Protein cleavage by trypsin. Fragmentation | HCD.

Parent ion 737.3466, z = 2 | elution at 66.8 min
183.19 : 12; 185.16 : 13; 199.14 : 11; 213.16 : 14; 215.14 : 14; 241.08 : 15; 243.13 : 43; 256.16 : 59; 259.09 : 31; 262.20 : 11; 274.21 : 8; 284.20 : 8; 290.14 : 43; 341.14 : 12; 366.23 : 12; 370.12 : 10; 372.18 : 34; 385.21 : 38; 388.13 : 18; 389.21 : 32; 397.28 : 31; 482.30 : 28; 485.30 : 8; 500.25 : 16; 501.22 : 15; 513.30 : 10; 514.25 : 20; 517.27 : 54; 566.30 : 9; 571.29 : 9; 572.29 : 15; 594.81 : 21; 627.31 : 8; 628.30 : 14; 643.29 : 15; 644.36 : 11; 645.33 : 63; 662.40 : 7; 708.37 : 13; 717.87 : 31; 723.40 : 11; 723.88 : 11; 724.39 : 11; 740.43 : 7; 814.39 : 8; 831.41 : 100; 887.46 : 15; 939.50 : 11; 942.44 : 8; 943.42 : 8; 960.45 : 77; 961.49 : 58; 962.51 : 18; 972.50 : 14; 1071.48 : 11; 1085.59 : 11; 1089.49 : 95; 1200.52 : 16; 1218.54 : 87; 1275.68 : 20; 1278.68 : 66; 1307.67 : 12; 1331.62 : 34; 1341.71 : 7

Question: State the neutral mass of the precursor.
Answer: The value is 1472.679 Da, the product of (m/z − 1.00728) and 2.

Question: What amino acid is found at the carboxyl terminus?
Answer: R, arginine.

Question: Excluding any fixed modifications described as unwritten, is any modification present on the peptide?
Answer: Yes, it carries carbamylation on the N-terminus.

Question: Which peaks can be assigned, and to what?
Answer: 215.14 (internal IE-CO); 241.08 (internal EE-H2O); 243.13 (internal IE); 256.16 (b2); 259.09 (internal EE); 290.14 (y2); 370.12 (internal EEE-H2O); 372.18 (internal IEE); 385.21 (b3); 388.13 (internal EEE); 389.21 (y3); 500.25 (y4-NH3); 501.22 (internal IEEE); 514.25 (b4); 517.27 (y4); 627.31 (y5-H2O); 628.30 (y5-NH3); 643.29 (b5); 645.33 (y5); 814.39 (y6-NH3); 831.41 (y6); 942.44 (y7-H2O); 943.42 (y7-NH3); 960.45 (y7); 1071.48 (y8-H2O); 1089.49 (y8); 1200.52 (y9-H2O); 1218.54 (y9); 1331.62 (y10)

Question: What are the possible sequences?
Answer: [Carbamyl]-VIEEEWQQVDR (high)

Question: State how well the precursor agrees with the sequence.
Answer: The calculated value is m/z 737.3521, and the resulting error is -7.4 ppm.

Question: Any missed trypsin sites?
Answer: Missed sites: 0.

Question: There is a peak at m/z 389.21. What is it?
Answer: m/z 389.21 is labelled y3, which refers to the last 3 residues (VDR), charge 1+.